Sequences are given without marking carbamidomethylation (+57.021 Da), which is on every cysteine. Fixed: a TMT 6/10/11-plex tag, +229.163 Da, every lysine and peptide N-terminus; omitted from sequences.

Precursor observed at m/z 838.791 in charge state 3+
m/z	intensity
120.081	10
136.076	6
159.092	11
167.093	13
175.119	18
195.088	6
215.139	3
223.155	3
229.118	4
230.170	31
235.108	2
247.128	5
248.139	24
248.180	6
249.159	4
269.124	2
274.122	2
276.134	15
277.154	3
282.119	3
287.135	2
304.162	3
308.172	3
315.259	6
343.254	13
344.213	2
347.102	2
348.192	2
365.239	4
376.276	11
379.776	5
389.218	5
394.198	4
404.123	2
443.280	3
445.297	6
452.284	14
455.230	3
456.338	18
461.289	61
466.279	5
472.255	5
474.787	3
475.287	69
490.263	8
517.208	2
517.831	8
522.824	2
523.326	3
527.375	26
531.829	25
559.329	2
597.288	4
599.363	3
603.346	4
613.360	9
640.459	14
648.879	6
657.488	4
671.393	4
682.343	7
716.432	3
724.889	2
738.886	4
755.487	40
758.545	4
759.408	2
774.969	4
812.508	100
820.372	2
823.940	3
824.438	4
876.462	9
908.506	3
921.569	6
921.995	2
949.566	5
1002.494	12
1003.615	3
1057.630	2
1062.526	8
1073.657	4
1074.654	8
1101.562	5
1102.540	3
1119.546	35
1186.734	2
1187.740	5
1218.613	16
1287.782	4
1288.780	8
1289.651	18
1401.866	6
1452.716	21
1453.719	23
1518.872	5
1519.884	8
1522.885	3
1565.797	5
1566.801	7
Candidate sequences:
  LLALDGHLYAVGGECLLSVER: 99%
Cleavages seen: 18 of 20; Order not fixed by the main ion series: G13-E14, S18-V19
Peak identities:
  812.508 b6+
  475.287 b7++
  755.487 b5+
  1119.546 y10+
  230.170 tag ion
  527.375 b3+
  531.829 b8++
  1453.719 y13+ iso1
  1452.716 y13+
  456.338 b2+
  1289.651 y12+
  175.119 y1+
  1218.613 y11+
  640.459 b4+
  167.093 internal-GH-CO
  343.254 b1+
  876.462 y7+
  613.360 b9++
  490.263 y4+
  1062.526 y9+
  1566.801 y14+ iso1
  315.259 a1+
  136.076 Y immonium
  195.088 internal-GH
  648.879 b10++
  921.569 a7+
  949.566 b7+
  472.255 y4-H2O+
  1565.797 y14+
  466.279 b7-H2O++
  229.118 internal-LD
  603.346 y5+
  249.159 internal-LY-CO
  716.432 y6+
  308.172 internal-GHL
  277.154 internal-LY
  523.326 b8-H2O++ iso1
  304.162 y2+
  522.824 b8-H2O++
  347.102 internal-GEC
  404.123 internal-GGEC
  274.122 internal-CL
  287.135 y2-NH3+
  348.192 internal-LYA
  235.108 internal-YA

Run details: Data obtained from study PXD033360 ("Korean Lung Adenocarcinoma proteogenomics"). The sample was sourced from Homo sapiens. Sample conditions: material: lung tissue; clinical group: never-smoker lung adenocarcinoma without EGFR or ALK alteration; extract: tryptic peptides, high-pH reversed-phase fraction, global proteome; fraction: 11. Digestion of the proteins employed trypsin. MS/MS on Q Exactive, fragmentation by HCD.